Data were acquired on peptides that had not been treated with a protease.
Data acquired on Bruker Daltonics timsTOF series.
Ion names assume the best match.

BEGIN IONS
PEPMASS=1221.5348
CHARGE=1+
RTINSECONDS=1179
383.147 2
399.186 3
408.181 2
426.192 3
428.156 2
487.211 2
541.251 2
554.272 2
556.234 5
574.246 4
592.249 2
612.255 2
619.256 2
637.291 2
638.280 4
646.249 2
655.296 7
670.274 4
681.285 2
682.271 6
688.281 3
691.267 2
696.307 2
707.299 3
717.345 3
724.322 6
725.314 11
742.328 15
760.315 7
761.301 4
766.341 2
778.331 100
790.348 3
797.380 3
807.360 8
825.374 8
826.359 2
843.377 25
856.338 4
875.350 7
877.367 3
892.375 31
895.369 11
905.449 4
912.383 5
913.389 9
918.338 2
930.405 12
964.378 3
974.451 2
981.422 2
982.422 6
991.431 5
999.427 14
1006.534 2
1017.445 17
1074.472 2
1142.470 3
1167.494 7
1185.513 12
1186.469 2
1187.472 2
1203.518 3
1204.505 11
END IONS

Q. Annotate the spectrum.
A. 487.211 PNSTS internal; 541.251 b5; 574.246 PNSTSS internal; 637.291 b6-H2O; 638.280 b6-NH3; 655.296 b6; 681.285 y6; 724.322 b7-H2O; 725.314 b7-NH3; 742.328 b7; 760.315 y7-H2O; 761.301 y7-NH3; 778.331 y7; 825.374 b8-H2O; 826.359 b8-NH3; 843.377 b8; 875.350 y8-NH3; 892.375 y8; 912.383 b9-H2O; 913.389 b9-NH3; 930.405 b9; 991.431 y9; 999.427 b10-H2O; 1017.445 b10; 1074.472 y10-H2O; 1203.518 precursor-H2O; 1204.505 precursor-NH3

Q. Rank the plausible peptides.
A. ETVNPNSTSSW, 99%

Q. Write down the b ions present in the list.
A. b5, b6, b7, b8, b9 and b10.